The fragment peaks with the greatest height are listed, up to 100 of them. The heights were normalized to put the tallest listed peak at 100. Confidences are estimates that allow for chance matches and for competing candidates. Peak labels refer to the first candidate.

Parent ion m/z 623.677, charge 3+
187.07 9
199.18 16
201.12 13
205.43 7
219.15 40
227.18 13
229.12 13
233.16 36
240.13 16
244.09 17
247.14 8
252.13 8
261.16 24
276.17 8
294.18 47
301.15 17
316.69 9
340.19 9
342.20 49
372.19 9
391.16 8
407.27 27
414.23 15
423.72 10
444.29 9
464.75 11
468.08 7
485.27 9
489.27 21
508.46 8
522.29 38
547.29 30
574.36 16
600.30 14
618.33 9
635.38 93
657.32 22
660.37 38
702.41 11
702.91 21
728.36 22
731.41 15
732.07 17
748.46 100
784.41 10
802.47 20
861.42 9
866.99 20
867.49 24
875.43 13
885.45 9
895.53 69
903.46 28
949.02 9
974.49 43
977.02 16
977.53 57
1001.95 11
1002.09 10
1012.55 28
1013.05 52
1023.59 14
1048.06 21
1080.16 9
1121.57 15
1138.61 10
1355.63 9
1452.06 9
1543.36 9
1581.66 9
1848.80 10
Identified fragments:
mz,ion
294.18,y2
407.27,y3
522.29,y4
635.38,y5
748.46,y6
895.53,y7
1023.59,y9
1138.61,y10
247.14,b2
547.29,b5
660.37,b6
731.41,b7
423.72,b8 2+
903.46,b9
974.49,b10
1121.57,b11
276.17,y2-H2O
885.45,b9-H2O
219.15,a2
187.07,int(AD)
199.18,int(LL-CO)
201.12,int(DI-CO)
227.18,int(LL)
229.12,int(DI)
233.16,int(FL-CO)
244.09,int(ADG)
261.16,int(FL)
301.15,int(KGD)
342.20,int(LLD)
391.16,int(DGAF)
414.23,int(KGDI)
489.27,int(FLLD)
Candidate sequences:
* FVKGDIADGAFLLDLFK, 0.99
Formula: C90H137N19O24; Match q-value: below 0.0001; From protein: dTDP-glucose 4,6-dehydratase (rfbB, Q8KFL8); Measured neutral mass: 1868.009 Da

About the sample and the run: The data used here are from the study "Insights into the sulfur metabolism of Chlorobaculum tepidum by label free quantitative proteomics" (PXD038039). Biological source: Chlorobaculum tepidum TLS. Conditions of this sample: material: whole cell lysate; time: 40 hours post incubation. Digestion: trypsin. The data were collected using HCD fragmentation.